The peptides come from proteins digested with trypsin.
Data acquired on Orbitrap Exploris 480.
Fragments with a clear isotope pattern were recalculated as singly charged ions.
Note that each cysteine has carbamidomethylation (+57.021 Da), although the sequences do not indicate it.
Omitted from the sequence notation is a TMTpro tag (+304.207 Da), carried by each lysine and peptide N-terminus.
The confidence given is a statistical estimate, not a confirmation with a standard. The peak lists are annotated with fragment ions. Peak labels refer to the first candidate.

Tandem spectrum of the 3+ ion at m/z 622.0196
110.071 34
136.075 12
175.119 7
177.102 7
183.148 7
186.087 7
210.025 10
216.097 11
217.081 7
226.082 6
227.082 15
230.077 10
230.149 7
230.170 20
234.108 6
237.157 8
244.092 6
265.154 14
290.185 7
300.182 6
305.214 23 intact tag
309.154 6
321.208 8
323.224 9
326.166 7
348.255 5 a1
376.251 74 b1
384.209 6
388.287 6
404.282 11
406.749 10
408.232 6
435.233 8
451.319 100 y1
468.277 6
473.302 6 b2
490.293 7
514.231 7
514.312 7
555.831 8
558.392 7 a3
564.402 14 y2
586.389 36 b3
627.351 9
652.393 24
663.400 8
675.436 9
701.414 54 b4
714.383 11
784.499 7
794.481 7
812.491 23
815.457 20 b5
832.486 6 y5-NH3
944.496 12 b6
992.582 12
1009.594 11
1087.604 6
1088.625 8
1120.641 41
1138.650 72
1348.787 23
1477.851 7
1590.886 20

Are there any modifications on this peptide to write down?
Nope.

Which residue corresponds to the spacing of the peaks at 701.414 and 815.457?
The peaks are 114.043 apart, matching asparagine (N) with residue mass 114.043.

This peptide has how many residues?
The peptide is 12 residues long.

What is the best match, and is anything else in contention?
APIDNEANNGLK, probability 99%

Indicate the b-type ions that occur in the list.
b1, b2, b3, b4, b5 and b6.

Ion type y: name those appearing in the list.
y1 and y2.